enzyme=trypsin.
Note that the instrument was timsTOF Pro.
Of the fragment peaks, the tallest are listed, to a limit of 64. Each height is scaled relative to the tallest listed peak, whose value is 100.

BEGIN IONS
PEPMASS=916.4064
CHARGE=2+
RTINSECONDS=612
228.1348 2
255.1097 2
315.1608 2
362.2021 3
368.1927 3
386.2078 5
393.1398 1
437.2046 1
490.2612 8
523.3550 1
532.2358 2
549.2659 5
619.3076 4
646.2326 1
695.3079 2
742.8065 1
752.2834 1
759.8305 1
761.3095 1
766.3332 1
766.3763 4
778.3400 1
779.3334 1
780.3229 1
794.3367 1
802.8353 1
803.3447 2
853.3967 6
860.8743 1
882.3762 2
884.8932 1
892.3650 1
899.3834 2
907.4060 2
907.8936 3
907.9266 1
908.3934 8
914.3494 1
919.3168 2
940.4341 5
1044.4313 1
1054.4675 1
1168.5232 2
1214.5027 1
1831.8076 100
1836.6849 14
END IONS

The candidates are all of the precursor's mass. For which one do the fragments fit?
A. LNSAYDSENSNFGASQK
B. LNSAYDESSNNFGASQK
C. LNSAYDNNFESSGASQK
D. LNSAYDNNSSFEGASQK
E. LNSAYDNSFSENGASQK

It's D: LNSAYDNNSSFEGASQK. The matched b and y ions number 8 for A, 8 for B, 12 for C, 15 for D and 10 for E.

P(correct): 99%
Marked peaks:
- 228.1348: b2+
- 315.1608: b3+
- 362.2021: y3+
- 368.1927: b4-H2O+
- 386.2078: b4+
- 393.1398: internal YDN
- 490.2612: y5+
- 532.2358: b5-NH3+
- 549.2659: b5+
- 619.3076: y6+
- 761.3095: b7-NH3+
- 766.3763: y7+
- 778.3400: b7+
- 794.3367: y15-NH3++
- 802.8353: y15++
- 853.3967: y8+
- 892.3650: b8+
- 907.4060: precursor-H2O++
- 907.8936: precursor-NH3++
- 940.4341: y9+
- 1054.4675: y10+
- 1168.5232: y11+
- 1831.8076: precursor+